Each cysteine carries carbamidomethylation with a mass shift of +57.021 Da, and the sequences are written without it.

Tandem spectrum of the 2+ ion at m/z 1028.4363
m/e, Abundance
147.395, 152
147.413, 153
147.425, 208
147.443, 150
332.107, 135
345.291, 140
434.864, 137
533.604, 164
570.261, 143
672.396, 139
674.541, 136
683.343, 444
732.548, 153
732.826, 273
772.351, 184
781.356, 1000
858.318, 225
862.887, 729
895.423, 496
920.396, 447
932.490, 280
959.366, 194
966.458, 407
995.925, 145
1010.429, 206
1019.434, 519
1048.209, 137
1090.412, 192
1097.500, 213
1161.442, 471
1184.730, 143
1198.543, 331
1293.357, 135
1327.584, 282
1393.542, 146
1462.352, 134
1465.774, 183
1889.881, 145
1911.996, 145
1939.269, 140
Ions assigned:
- y4, 570.26
- y5, 683.34
- y7, 895.42
- y8, 966.46
- y9, 1097.50
- y10, 1198.54
- y11, 1327.58
- y12^2, 732.83
- y13^2, 781.36
- y14^2, 862.89
- y15^2, 920.40
- b3, 332.11
- b7, 858.32
- b8, 959.37
- b9, 1090.41
- b10, 1161.44
- y13-H2O^2, 772.35
- prec-H2O^2, 1019.43
Proposed peptide: SEDYPHETMAPDIHEER
Assignment confidence: 99%
PTMs: none; Molecular formula: C86H126N24O33S; Calculated mass: 2054.8640 Da; Explained intensity: 66%; Residues the ladder does not order: S1-E2, P11-D12, H14-R17

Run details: Experimental condition: run type: standard. Tandem mass spectra were obtained by HCD. These are synthetic peptides, not a digest.